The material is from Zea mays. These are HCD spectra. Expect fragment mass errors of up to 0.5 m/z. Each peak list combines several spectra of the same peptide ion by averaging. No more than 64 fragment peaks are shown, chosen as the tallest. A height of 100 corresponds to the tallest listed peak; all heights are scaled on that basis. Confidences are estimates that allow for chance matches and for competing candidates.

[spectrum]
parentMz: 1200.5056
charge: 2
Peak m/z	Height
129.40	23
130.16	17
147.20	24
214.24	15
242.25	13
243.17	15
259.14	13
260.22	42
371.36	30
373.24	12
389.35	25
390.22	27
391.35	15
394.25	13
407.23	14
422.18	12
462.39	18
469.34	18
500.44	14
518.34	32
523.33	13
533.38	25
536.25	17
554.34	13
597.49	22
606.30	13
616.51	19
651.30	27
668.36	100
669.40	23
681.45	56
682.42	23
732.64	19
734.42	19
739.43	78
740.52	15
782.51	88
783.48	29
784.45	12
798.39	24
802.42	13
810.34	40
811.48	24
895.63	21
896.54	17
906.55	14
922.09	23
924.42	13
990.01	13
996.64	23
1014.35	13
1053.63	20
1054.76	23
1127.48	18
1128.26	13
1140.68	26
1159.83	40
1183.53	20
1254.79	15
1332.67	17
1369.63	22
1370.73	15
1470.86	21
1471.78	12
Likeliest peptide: QMFM[Oxidation]NM[Oxidation]DTDNSGTITYEELK (high, 85%); QM[Oxidation]FMNM[Oxidation]DTDNSGTITYEELK (very low, 10%)
These differ only in where the modification sits.
Chemical formula: C99H154N24O39S3; Backbone bonds with an ion: 15 of 19; Stretches of unproven order: Q1-F3, M6-D7, E18-L19
Fragment matches (top candidate): 147.20 y1 +K, 389.35 y3 +EL, 518.34 y4 +E, 681.45 y5 +Y, 782.51 y6 +T, 895.63 y7 +I, 996.64 y8 +T, 1053.63 y9 +G, 1140.68 y10 +S, 1254.79 y11 +N, 1369.63 y12 +D, 1470.86 y13 +T, 407.23 b3 +QMF, 554.34 b4 +M[Oxidation], 668.36 b5 +N, 371.36 y3-H2O, 500.44 y4-H2O, 243.17 b2-NH3, 390.22 b3-NH3, 536.25 b4-H2O, 651.30 b5-NH3, 798.39 b6-NH3, 1014.35 b8-NH3, 242.25 y2-H2O or b2-H2O, 260.22 b2 or y2, 669.40 b5 iso1, 682.42 y5 iso1, 783.48 y6 iso1, 1370.73 y12 iso1, 1471.78 y13 iso1